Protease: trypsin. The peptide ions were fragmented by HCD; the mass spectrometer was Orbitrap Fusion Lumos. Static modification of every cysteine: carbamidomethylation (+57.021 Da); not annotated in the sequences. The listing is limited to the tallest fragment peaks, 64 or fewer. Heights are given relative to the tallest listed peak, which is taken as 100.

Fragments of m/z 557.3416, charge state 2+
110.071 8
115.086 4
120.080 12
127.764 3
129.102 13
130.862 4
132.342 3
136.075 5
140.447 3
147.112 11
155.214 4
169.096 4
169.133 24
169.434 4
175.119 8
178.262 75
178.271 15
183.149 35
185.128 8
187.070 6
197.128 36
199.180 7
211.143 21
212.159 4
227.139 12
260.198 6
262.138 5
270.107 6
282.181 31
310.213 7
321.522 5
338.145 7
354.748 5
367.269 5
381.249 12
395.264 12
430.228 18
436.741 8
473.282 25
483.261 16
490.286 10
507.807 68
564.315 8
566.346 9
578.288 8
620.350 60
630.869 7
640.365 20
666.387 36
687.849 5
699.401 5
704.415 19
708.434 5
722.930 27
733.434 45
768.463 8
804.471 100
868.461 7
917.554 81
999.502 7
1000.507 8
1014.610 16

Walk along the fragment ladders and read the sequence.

The precursor at m/z 557.3416, charge 2+, has a neutral mass of 1112.669 Da.

Take water plus a proton (19.018) as the start and read the y series from the C-terminus:
y1 175.119: +156.101 = R
y 473.282: +298.163 = residues not identified by this step
y 620.350: +147.068 = F
y 733.434: +113.084 = L/I
y 804.471: +71.037 = A
y 917.554: +113.083 = L/I
y 1014.610: +97.056 = P
Whole peptide (MH+) minus the last y ion: 99.07 = V

b fragments, read from the N-terminus, starting with one proton (1.007):
b2 197.128: +196.121 = a gap, perhaps P + V
b3 310.213: +113.085 = L/I
b4 381.249: +71.036 = A

Together the steps give VPLALF[gap 298.163]R, with each open stretch written as its mass. Each L may be isoleucine.

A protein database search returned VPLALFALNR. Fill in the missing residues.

- ALN: calculated 298.164, observed 298.163
Calculated mass 1112.671 Da; observed 1112.669 Da.

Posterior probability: 99%
Fragment assignments: [(120.080, "F immonium"), (169.133, "a2"), (175.119, "y1"), (183.149, "int(PL-CO)"), (185.128, "int(LA)"), (197.128, "b2"), (211.143, "int(PL)"), (282.181, "int(PLA)"), (310.213, "b3"), (381.249, "b4"), (395.264, "int(PLAL)"), (473.282, "y4"), (507.807, "y9²⁺"), (620.350, "y5"), (733.434, "y6"), (804.471, "y7"), (917.554, "y8"), (1014.610, "y9")]